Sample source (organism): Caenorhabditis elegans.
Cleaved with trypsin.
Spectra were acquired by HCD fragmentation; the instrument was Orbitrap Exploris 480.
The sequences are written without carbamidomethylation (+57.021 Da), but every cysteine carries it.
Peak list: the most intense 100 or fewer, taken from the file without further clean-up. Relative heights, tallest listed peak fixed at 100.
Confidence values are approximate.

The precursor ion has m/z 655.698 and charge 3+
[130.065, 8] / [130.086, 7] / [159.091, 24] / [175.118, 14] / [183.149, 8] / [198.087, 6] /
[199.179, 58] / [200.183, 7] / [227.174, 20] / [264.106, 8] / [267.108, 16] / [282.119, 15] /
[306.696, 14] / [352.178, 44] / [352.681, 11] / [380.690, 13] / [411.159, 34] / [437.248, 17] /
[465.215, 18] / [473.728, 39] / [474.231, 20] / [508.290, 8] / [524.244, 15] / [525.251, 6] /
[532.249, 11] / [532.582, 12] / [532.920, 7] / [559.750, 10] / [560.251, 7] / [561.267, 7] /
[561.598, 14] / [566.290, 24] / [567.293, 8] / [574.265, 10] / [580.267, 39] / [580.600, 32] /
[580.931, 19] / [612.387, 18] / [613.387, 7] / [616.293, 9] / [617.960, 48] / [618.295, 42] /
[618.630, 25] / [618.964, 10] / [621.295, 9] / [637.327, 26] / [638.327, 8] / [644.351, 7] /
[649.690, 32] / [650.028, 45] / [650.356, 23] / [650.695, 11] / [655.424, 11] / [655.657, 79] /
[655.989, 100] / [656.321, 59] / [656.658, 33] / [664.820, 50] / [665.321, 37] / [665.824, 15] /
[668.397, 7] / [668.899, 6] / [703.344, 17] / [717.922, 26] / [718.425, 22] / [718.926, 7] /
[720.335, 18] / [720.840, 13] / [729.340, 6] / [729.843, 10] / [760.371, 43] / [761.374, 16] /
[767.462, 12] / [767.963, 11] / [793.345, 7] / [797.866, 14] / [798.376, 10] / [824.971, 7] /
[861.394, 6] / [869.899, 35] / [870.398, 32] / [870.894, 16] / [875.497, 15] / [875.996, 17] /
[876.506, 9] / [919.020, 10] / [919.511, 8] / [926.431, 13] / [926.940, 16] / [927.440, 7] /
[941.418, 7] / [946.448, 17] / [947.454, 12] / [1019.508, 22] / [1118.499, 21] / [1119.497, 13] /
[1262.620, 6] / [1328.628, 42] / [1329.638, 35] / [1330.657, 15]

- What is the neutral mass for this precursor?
  1964.072 Da, obtained as 3 × (m/z − 1.00728).

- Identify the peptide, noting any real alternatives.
  1) QSTDVVNRPISGVPGAIVR: high, 99%

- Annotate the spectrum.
  prec-NH3^3+ = 650.028, prec-H2O^3+ = 649.690, y14^2+ = 717.922, y14^2+ M+1 = 718.425, y6 = 612.387, y17^2+ M+1 = 875.996, y17^2+ = 875.497, y6^2+ = 306.696, y1 = 175.118, y15^2+ = 767.462, y15^2+ M+1 = 767.963, y18^2+ = 919.020, y17^2+ M+2 = 876.506, y14^2+ M+2 = 718.926, y16^2+ = 824.971, y6 M+1 = 613.387, y13^2+ = 668.397, b2-H2O = 198.087, y13^2+ M+1 = 668.899

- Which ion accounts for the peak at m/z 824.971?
  You are looking at y16^2+ at m/z 824.971, which corresponds to the last 16 residues (DVVNRPISGVPGAIVR), charge 2+.

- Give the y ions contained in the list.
  y1, y6, y13, y14, y15, y16, y17 and y18.